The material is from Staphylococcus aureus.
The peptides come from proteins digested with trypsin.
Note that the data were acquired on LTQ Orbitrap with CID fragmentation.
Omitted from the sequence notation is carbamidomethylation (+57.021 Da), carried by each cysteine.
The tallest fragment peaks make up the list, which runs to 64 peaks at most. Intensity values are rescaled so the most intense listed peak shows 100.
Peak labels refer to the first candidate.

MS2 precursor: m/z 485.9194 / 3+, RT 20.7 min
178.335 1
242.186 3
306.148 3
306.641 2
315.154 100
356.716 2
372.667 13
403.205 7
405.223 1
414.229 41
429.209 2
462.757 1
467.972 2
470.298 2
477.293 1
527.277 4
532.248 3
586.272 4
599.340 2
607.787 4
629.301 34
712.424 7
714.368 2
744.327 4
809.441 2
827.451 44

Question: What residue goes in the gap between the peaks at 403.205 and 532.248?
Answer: The peaks are 129.043 apart, matching glutamate (E) with residue mass 129.043.

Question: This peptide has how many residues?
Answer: 12 residues in total.

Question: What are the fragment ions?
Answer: y3 403.205; y4 532.248; y5 629.301; y5 2+ 315.154; y6 744.327; y6 2+ 372.667; y7 2+ 429.209; y10 2+ 607.787; b2 242.186; b4 470.298; b5 599.340; b6 712.424; b6 2+ 356.716; b7 827.451; b7 2+ 414.229; b8 2+ 462.757; b9 2+ 527.277; y5-H2O 2+ 306.148; y5-NH3 2+ 306.641; b7-H2O 809.441; b7-H2O 2+ 405.223

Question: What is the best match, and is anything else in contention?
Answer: {"IKVEELDPENNR": "confident"}

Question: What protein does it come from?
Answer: Small ribosomal subunit protein bS1 (rpsA, Q99U14), residues 156 to 167.

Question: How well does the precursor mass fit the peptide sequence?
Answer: That is an error of -0.1 ppm, since the calculated m/z is 485.9195.

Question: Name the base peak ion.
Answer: m/z 315.154 is y5 2+: the last 5 residues (PENNR), charge 2+.